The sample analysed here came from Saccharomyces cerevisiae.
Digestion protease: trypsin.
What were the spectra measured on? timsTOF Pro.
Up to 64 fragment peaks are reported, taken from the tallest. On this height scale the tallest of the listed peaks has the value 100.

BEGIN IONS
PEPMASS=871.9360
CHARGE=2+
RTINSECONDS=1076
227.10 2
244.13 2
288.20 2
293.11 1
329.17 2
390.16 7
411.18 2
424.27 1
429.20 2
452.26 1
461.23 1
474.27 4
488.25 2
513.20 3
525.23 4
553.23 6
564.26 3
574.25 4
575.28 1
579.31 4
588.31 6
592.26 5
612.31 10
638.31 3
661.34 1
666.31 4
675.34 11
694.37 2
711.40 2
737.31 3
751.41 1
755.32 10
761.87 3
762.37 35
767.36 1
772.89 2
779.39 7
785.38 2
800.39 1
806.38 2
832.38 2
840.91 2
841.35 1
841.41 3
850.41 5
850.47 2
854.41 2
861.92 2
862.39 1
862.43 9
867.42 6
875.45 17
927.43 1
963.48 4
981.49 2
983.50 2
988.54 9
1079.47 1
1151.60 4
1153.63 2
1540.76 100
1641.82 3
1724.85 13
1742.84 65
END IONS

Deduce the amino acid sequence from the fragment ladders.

A precursor at m/z 871.9360 with charge 2+ means a neutral mass of 1741.857 Da.

y ladder as read from the C-terminus, with water plus a proton (19.018) as the base:
y2 288.20: +269.18 = perhaps L/I + R (order unknown)
y? 474.27: +186.07 = perhaps W, or A + D, or E + G (order unknown)
y? 588.31: +114.04 = N
y? 675.34: +87.03 = S
y? 762.37: +87.03 = S
y? 875.45: +113.08 = L/I
y? 988.54: +113.09 = L/I
y? 1151.60: +163.06 = Y
y? 1540.76: +389.16 = residues not identified by this step
y? 1641.82: +101.06 = T
From: last y ion; to: whole peptide (MH+); difference: 101.04 = T

b ions, from the N-terminus, starting at a proton (1.007):
b? 429.20: +428.19 = residues not identified by this step
b? 592.26: +163.06 = Y
b? 755.32: +163.06 = Y
b? 981.49: +226.17 = perhaps L/I + L/I

The complement of y 1540.76 lies 226.09 from b 429.20: perhaps E + P (order unknown)

Together the steps give TT<226.09>YYLLSSN<186.07><269.18>, with each open stretch written as its mass. Mass does not tell L from I, so L stands for either.

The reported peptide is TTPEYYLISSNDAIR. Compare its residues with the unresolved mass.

226.09 Da is PE, whose residues add up to 226.095.
186.07 Da is DA, whose residues add up to 186.064.
269.18 Da is IR, whose residues add up to 269.185.
Total: 1741.852 Da calculated, 1741.857 Da from the precursor.

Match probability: 99%
Ions assigned: {"int(PE)": 227.10, "y2": 288.20, "int(PEY)": 390.16, "b4-H2O": 411.18, "b4": 429.20, "y4": 474.27, "int(PEYY)": 553.23, "a5": 564.26, "b5-H2O": 574.25, "y5": 588.31, "b5": 592.26, "int(PEYYL)": 666.31, "y6": 675.34, "b6-H2O": 737.31, "b6": 755.32, "y7": 762.37, "int(PEYYLI)": 779.39, "y8": 875.45, "b8-H2O": 963.48, "b8": 981.49, "y9": 988.54, "y10": 1151.60, "y13": 1540.76, "y14": 1641.82}